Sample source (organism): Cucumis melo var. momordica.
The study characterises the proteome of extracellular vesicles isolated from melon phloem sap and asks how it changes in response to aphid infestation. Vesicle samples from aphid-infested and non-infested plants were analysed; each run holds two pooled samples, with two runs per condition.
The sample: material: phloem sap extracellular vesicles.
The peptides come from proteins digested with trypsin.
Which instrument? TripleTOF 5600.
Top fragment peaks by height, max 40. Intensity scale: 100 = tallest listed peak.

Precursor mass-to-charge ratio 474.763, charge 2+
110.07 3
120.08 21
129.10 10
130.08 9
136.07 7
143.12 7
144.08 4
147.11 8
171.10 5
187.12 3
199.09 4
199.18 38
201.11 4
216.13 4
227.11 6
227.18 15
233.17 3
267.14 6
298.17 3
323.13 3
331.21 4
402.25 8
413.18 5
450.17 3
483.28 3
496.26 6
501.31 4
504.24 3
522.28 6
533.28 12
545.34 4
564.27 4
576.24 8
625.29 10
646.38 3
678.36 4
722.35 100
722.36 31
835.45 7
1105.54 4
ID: LLPEWYK (prob. 0.98)
Modified residues: none | Elemental formula: C48H69N9O11 | Monoisotopic mass: 947.5117 Da | Protein match: monodehydroascorbate reductase (NADH) (E5676_scaffold202G001150, A0A5D3C675) | Precursor neutral mass: 947.511 Da | Order not shown by the fragments: W5-Y6
Marked peaks: 129.10: y1-H2O; 136.07: imm. Y; 147.11: y1; 199.18: a2; 227.18: b2; 413.18: internal-PEW; 496.26: y3; 576.24: internal-PEWY; 625.29: y4; 722.35: y5; 835.45: y6